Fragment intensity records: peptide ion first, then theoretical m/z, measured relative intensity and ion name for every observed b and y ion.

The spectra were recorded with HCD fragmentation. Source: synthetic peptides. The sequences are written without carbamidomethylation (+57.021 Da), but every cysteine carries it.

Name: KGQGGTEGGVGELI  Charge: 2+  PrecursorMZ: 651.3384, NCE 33
BEGIN PEAKS
peak 132.102 0.19 (y1)
peak 186.124 0.04 (b2)
peak 245.186 0.64 (y2)
peak 314.182 0.05 (b3)
peak 358.172 0.02 (b8++)
peak 371.204 0.02 (b4)
peak 374.229 0.01 (y3)
peak 386.683 0.06 (b9++)
peak 428.225 0.03 (b5)
peak 431.250 0.01 (y4)
peak 436.217 0.05 (b10++)
peak 464.728 0.08 (b11++)
peak 529.273 0.07 (b6)
peak 644.361 0.01 (y7)
peak 658.315 0.12 (b7)
peak 715.337 0.07 (b8)
peak 772.358 0.41 (b9)
peak 871.427 0.48 (b10)
peak 928.448 0.36 (b11)
peak 1057.491 1.00 (b12)
peak 1170.575 0.09 (b13)
peak 1173.575 0.01 (y13)
END PEAKS

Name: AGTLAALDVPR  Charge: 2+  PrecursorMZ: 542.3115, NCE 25
BEGIN PEAKS
peak 175.119 0.04 (y1)
peak 230.114 0.20 (b3)
peak 272.172 0.21 (y2)
peak 343.198 0.17 (b4)
peak 371.240 0.15 (y3)
peak 414.235 0.16 (b5)
peak 427.758 0.09 (y8++)
peak 485.272 0.11 (b6)
peak 486.267 0.41 (y4)
peak 598.356 0.08 (b7)
peak 599.351 0.53 (y5)
peak 670.388 0.97 (y6)
peak 741.425 1.00 (y7)
peak 854.509 0.13 (y8)
END PEAKS

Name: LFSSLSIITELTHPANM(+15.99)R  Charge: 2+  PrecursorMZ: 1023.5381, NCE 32
BEGIN PEAKS
peak 261.160 0.17 (b2)
peak 435.224 0.15 (b4)
peak 548.308 0.12 (b5)
peak 604.287 1.00 (y5)
peak 635.340 0.10 (b6)
peak 741.346 0.37 (y6)
peak 748.424 0.11 (b7)
peak 806.430 0.14 (y14++)
peak 842.394 0.26 (y7)
peak 893.462 0.15 (y16++)
peak 955.478 0.28 (y8)
peak 1084.520 0.21 (y9)
peak 1185.568 0.58 (y10)
peak 1298.652 0.50 (y11)
peak 1411.736 0.12 (y12)
peak 1442.789 0.10 (b13)
peak 1498.768 0.19 (y13)
END PEAKS

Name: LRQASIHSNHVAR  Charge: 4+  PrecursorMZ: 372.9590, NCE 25
BEGIN PEAKS
peak 173.116 0.09 (y3++)
peak 175.119 0.18 (y1)
peak 199.629 0.04 (b3++)
peak 235.148 0.05 (b4++)
peak 241.645 0.14 (y4++)
peak 246.156 0.81 (y2)
peak 270.192 0.08 (b2)
peak 274.144 0.27 (y7+++)
peak 278.664 0.08 (b5++)
peak 298.667 0.02 (y5++)
peak 311.839 0.05 (y8+++)
peak 340.849 0.02 (y9+++)
peak 342.183 0.31 (y6++)
peak 345.224 0.65 (y3)
peak 364.528 0.01 (y10+++)
peak 382.204 0.16 (b10+++)
peak 398.251 0.16 (b3)
peak 403.735 0.10 (b7++)
peak 407.215 0.01 (y11+++)
peak 410.712 1.00 (y7++)
peak 415.227 0.02 (b11+++)
peak 447.251 0.08 (b8++)
peak 459.248 0.10 (y12+++)
peak 467.254 0.11 (y8++)
peak 469.288 0.16 (b4)
peak 482.283 0.09 (y4)
peak 504.273 0.33 (b9++)
peak 510.770 0.10 (y9++)
peak 546.289 0.02 (y10++)
peak 556.320 0.64 (b5)
peak 572.802 0.28 (b10++)
peak 596.326 0.10 (y5)
peak 669.404 0.30 (b6)
peak 683.358 0.30 (y6)
peak 806.463 0.03 (b7)
peak 820.417 0.01 (y7)
peak 1007.538 0.04 (b9)
END PEAKS